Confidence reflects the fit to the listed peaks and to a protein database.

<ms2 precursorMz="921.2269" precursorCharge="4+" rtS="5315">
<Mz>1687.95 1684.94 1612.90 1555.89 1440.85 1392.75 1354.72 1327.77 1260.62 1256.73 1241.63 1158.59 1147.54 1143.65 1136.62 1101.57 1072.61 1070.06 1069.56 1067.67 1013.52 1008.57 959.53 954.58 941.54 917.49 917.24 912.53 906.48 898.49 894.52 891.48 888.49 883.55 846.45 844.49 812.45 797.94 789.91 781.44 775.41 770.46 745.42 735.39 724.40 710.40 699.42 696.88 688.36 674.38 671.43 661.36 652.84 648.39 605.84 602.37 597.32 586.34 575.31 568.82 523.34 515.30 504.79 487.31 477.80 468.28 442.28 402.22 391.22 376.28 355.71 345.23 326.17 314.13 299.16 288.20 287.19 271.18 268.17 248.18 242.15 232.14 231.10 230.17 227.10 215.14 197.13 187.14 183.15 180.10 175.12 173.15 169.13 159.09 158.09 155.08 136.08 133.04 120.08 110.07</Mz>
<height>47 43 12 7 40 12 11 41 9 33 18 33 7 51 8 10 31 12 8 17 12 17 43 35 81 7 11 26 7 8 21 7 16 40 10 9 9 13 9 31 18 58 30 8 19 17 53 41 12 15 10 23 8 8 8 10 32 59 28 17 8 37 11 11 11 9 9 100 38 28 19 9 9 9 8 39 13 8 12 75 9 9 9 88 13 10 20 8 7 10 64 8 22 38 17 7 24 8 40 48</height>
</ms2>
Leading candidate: (+229.16)-THELALNQGQAWLTETLQLM(+15.99)GC(+57.02)PVAVSAELR
Confidence in the match: confident
Modifications: a TMT 6/10/11-plex tag on the N-terminus, oxidation on M20 and carbamidomethylation on C22
Molecular formula: C157[13C]4H262N43[15N]O50S2
Mass error: -2.0 ppm
Bond coverage: 20 of 30
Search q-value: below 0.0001
Measured neutral mass: 3680.878 Da
Interpreted peaks:
- imm H, 110.07
- imm C(cam), 133.04
- y1-17, 158.09
- imm W, 159.09
- y1, 175.12
- intact tag, 230.17
- int(PVA), 268.17
- y2-17, 271.18
- y2, 288.20
- b3^2, 299.16
- b4^2, 355.71
- b5^2, 391.22
- b2, 468.28
- b7^2, 504.79
- b8^2, 568.82
- y5, 575.31
- b3, 597.32
- b10-17^2, 652.84
- b10^2, 661.36
- y6, 674.38
- b11-17^2, 688.36
- b11^2, 696.88
- b4, 710.40
- y7, 745.42
- b5, 781.44
- b12^2, 789.91
- y8, 844.49
- b13^2, 846.45
- b6, 894.52
- y9, 941.54
- b7, 1008.57
- y10, 1101.57
- b8, 1136.62
- y11, 1158.59
- y12-64, 1241.63
- y13-64, 1354.72
- b11, 1392.75
Probable co-eluting peptide: (+229.16)-GDIALAIALSQQSLGR [z=2] - y2 232.14, y3 345.23, b2 402.22, b3 515.30, b4 586.34, b5 699.42, b6 770.46, y7 775.41, b7 883.55, y8 888.49, b8 954.58, y9 959.53, b9 1067.67, y10 1072.61, y11 1143.65, y12 1256.73, y13 1327.77, y14 1440.85, y15 1555.89

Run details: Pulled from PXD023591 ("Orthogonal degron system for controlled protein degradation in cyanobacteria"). Species sampled: Synechococcus elongatus PCC 7942 = FACHB-805. Experimental condition: strain: PCC 7942; method: TMT labelling, nanoLC-MS/MS Q Exactive HF-X, HCD DDA; mixed conditions: uninduced, 2 h induced, 4 h induced degron system (3 replicates each). The protein sample was treated with trypsin for digestion.